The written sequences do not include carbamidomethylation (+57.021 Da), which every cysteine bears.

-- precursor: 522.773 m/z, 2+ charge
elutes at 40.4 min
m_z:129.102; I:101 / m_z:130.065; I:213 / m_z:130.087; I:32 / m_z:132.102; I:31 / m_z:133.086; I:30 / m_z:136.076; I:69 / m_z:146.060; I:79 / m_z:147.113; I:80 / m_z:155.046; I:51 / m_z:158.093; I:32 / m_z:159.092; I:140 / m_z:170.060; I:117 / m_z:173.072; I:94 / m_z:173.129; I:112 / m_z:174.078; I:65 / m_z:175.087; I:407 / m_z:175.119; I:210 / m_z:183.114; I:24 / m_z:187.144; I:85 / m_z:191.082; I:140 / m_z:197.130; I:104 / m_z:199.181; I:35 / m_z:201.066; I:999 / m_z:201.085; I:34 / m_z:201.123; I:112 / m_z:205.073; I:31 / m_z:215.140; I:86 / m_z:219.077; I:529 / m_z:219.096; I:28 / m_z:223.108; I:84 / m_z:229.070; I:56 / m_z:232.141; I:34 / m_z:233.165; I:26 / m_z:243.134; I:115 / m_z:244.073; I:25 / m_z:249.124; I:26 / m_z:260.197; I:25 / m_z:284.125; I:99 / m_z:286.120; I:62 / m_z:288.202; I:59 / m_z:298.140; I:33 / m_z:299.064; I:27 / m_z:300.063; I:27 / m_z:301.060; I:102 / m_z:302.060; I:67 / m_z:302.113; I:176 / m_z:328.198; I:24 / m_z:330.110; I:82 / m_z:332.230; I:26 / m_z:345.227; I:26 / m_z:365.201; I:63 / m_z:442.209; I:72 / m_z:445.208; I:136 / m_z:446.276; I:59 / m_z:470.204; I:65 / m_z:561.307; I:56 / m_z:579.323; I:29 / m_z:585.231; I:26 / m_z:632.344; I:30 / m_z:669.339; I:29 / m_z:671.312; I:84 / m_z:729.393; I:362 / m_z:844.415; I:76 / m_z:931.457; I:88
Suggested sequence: LSDPAN[Deamidated]WLK
Conf.: 0.99
PTMs: deamidation on N6 | Chemical formula: C48H73N11O15 | Matched intensity: 24% | Measured neutral mass: 1043.531 Da
Ion assignments: 129.102 [y(1)-H2O], 130.087 [y(1)-NH3], 147.113 [y(1)], 159.092 [imm W], 173.129 [a(2)], 183.114 [b(2)-H2O], 201.123 [b(2)], 260.197 [y(2)], 284.125 [internal-DPA], 298.140 [b(3)-H2O], 365.201 [y(6)²⁺], 446.276 [y(3)], 470.204 [internal-PAN[Deamidated]W], 561.307 [y(4)], 632.344 [y(5)], 729.393 [y(6)], 844.415 [y(7)], 931.457 [y(8)]

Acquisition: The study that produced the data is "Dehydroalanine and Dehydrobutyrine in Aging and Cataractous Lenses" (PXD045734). Origin (species): Homo sapiens. Experimental condition: material: lens fiber cells; extract: urea-insoluble fraction. Protease used: trypsin. Fragmentation by HCD; spectra measured on Q Exactive.